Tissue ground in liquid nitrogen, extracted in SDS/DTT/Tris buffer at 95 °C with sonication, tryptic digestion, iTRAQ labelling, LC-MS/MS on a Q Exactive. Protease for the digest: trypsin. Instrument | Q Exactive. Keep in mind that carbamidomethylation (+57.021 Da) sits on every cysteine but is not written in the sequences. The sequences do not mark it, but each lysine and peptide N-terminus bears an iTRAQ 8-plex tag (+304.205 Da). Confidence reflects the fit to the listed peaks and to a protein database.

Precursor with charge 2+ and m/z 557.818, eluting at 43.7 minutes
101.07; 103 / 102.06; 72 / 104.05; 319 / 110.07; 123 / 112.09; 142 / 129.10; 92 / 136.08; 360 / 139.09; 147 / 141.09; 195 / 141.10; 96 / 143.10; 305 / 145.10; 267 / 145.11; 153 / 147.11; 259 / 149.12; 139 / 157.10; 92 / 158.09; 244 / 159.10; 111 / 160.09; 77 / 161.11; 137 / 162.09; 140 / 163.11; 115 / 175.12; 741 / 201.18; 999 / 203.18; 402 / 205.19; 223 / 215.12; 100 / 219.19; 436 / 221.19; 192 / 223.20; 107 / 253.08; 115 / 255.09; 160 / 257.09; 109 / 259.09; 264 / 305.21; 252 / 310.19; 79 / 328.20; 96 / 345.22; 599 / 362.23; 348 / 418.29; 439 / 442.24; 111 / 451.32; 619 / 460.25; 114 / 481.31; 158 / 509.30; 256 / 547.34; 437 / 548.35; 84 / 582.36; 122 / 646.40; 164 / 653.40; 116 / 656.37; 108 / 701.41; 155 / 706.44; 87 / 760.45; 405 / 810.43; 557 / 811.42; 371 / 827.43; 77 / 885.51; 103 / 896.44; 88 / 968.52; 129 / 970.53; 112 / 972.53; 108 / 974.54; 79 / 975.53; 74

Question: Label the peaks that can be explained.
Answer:
175.12	y1 +R
345.22	y3 +GL
362.23	b1 +G
509.30	b2 +F
656.37	b3 +F
827.43	b5 +NG
158.09	y1-NH3
328.20	y3-NH3
442.24	y4-NH3
481.31	a2
112.09	imm(R-NH3)
305.21	tag ion

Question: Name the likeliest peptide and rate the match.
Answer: GFFNGLR
Assignment confidence: firm
Other contenders: nothing close

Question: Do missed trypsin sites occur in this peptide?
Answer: Missed cleavages: none.

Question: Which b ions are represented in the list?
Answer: b1, b2, b3 and b5.